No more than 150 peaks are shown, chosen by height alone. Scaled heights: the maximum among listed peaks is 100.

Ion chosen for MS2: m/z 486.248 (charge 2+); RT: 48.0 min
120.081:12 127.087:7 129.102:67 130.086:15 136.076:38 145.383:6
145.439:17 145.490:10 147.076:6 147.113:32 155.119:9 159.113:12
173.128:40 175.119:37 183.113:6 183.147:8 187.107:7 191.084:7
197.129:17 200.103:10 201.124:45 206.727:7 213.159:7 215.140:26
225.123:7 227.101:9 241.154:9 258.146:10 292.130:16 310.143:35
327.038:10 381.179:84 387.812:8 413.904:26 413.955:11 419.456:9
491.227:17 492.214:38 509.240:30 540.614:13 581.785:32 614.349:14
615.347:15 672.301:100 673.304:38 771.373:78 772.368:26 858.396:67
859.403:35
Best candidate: LSVYQAM(+31.99)K, probability 0.90
Modifications: dioxidation on M7
Elemental formula: C42H70N10O14S
Calculated mass: 970.4794 Da
Explained intensity: 68%
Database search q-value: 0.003
Source protein: Plectin (PLEC, Q15149)
Location: 4084-4091
Labelled peaks: y1-H2O 129.102, y1-NH3 130.086, Y immonium 136.076, y1 147.113, int SV-CO 159.113, a2 173.128, b2-H2O 183.113, int SV 187.107, int QA 200.103, b2 201.124, y2-H2O 292.130, y2 310.143, y3 381.179, y4-H2O 491.227, y4-NH3 492.214, y4 509.240, y5 672.301, y5 iso1 673.304, y6 771.373, y7 858.396, y7 iso1 859.403

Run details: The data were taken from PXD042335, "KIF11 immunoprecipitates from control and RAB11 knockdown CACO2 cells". The sample derives from Homo sapiens. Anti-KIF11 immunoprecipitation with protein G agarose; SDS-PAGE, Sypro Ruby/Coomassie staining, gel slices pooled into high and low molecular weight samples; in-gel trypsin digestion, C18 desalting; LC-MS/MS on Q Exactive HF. Experimental condition: strain: Caco2; material: cell lysate immunoprecipitate; genotype: RAB11 knockdown; treatment: anti-KIF11 immunoprecipitation. The proteins had been digested by trypsin. Setup: Q Exactive HF, HCD.